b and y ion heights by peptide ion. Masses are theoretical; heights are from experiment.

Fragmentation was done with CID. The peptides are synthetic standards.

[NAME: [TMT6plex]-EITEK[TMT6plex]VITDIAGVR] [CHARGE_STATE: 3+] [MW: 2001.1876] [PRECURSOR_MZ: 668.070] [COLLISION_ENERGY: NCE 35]
mz  relative abundance  label
331.209  3.00  y3
359.213  6.00  b1
402.246  2.00  y4
472.297  3.00  b2
515.330  46.00  y5
530.326  13.00  b5^2
573.345  2.00  b3
579.860  21.00  b6^2
630.357  2.00  y6
636.402  16.00  b7^2
650.911  14.00  y10^2
686.926  4.00  b8^2
702.387  6.00  b4
715.432  3.00  y11^2
731.405  7.00  y7
744.440  100.00  b9^2
765.956  7.00  y12^2
800.982  11.00  b10^2
822.498  13.00  y13^2
836.500  11.00  b11^2
844.489  7.00  y8
865.011  21.00  b12^2
914.545  8.00  b13^2
943.557  4.00  y9
$$$$

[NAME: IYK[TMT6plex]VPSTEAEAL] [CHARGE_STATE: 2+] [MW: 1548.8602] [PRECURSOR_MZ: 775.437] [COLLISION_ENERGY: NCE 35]
mz  relative abundance  label
574.332  4.00  b8^2
609.850  6.00  b9^2
633.309  1.00  y6
634.413  11.00  b3
637.364  5.00  y10^2
674.372  39.99  b10^2
709.890  100.00  b11^2
718.895  4.00  y11^2
733.481  33.01  b4
817.394  22.00  y8
830.534  2.00  b5
916.462  6.00  y9
917.566  6.00  b6
1018.613  3.00  b7
1147.656  2.00  b8
1218.693  3.00  b9
1273.720  1.00  y10
$$$$

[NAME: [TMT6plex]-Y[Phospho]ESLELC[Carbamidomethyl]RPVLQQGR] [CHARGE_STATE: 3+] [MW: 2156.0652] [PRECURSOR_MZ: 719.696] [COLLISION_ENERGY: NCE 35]
mz  relative abundance  label
232.140  1.00  y2
301.174  3.00  y5^2
360.199  4.00  y3
399.235  3.00  y7^2
473.200  11.00  b1
477.286  11.00  y8^2
488.258  7.00  y4
557.301  14.00  y9^2
601.342  14.00  y5
602.242  18.01  b2
613.843  100.00  y10^2
678.364  18.01  y11^2
680.812  37.99  b8^2
689.274  37.99  b3
700.410  15.00  y6
729.339  3.00  b9^2
734.906  9.00  y12^2
778.422  32.01  y13^2
797.463  66.02  y7
802.359  13.00  b4
835.415  20.00  b11^2
842.944  11.00  y14^2
899.444  14.00  b12^2
931.401  45.00  b5
953.564  7.00  y8
963.473  13.00  b13^2
991.984  25.00  b14^2
1044.485  12.00  b6
1113.595  2.00  y9
1204.516  4.00  b7
$$$$

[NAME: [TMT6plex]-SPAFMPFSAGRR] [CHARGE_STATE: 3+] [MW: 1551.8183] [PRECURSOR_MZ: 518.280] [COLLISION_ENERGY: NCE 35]
mz  relative abundance  label
175.119  16.00  y1
230.143  12.00  y4^2
273.659  4.00  y5^2
317.202  15.00  b1
331.220  2.00  y2
347.193  2.00  y6^2
388.242  12.00  y3
395.720  85.99  y7^2
459.279  8.00  y4
461.240  18.01  y8^2
485.292  31.01  b3
534.774  3.00  y9^2
546.311  17.00  y5
618.819  43.99  y11^2
632.361  100.00  b4
689.861  66.99  b11^2
693.379  8.00  y6
763.401  71.00  b5
790.432  24.00  y7
860.454  1.00  b6
921.472  2.00  y8
$$$$

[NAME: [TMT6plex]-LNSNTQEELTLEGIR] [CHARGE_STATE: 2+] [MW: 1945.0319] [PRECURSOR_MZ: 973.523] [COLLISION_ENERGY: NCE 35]
mz  relative abundance  label
343.254  14.00  b1
345.224  26.00  y3
401.245  1.00  y7^2
457.297  18.99  b2
474.267  7.00  y4
544.329  9.00  b3
587.351  11.00  y5
644.841  3.00  y11^2
658.372  21.00  b4
688.399  18.99  y6
759.420  14.00  b5
801.483  38.99  y7
887.478  23.00  b6
930.525  100.00  y8
1016.521  33.01  b7
1059.568  16.00  y9
1145.564  39.99  b8
1187.627  13.00  y10
1258.648  24.00  b9
1288.674  21.00  y11
1359.695  16.00  b10
1402.717  14.00  y12
1472.779  11.00  b11
1489.749  21.00  y13
1601.822  37.99  b12
1603.792  48.00  y14
1658.844  7.00  b13
1771.927  21.00  b14
$$$$

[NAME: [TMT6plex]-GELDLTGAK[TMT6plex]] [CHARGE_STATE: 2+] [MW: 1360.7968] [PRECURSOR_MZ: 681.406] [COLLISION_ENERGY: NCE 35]
mz  relative abundance  label
287.192  3.00  b1
376.276  16.00  y1
416.234  22.00  b2
417.250  3.00  y6^2
447.313  7.00  y2
504.334  24.00  y3
529.318  10.00  b3
605.382  26.00  y4
644.345  100.00  b4
718.466  75.00  y5
757.429  15.00  b5
833.493  15.00  y6
858.477  12.00  b6
915.498  6.00  b7
946.577  14.00  y7
986.536  11.00  b8
1075.620  3.00  y8
$$$$